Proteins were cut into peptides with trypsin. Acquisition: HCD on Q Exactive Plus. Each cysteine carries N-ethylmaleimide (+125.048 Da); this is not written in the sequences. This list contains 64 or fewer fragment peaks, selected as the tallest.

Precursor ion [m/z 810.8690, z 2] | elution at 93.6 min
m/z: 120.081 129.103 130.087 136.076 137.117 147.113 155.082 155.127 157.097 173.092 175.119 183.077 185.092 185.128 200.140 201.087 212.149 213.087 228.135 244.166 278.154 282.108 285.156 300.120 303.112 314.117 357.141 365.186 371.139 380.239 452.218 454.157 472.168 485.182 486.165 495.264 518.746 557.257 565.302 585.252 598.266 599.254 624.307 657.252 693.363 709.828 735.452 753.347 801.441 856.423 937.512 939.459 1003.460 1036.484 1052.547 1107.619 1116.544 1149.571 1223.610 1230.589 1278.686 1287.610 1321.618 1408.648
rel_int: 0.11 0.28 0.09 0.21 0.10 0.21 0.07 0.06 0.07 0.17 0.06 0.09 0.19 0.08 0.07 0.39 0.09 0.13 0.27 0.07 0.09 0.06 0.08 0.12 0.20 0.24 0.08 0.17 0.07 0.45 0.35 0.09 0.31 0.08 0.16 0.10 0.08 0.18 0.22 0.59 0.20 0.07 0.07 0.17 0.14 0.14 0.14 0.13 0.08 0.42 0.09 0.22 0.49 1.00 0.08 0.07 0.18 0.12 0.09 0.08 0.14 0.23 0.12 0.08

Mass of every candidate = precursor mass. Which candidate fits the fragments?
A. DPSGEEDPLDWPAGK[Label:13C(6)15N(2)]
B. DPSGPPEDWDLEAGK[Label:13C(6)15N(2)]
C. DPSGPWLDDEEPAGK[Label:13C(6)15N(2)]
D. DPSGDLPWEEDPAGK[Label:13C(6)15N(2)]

Answer: D
Matched b and y ions per candidate: 9 for A, 8 for B, 9 for C and 16 for D.

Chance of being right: 0.99
Annotated peaks: 155.127 is y1, 212.149 is y2, 380.239 is y4, 495.264 is y5, 624.307 is y6, 753.347 is y7, 1036.484 is y9, 518.746 is y9++, 1149.571 is y10, 1321.618 is y12, 1408.648 is y13, 213.087 is b2, 300.120 is b3, 357.141 is b4, 472.168 is b5, 585.252 is b6, 137.117 is y1-H2O, 282.108 is b3-H2O, 454.157 is b5-H2O, 185.092 is a2, 557.257 is a6, 657.252 is int PWEED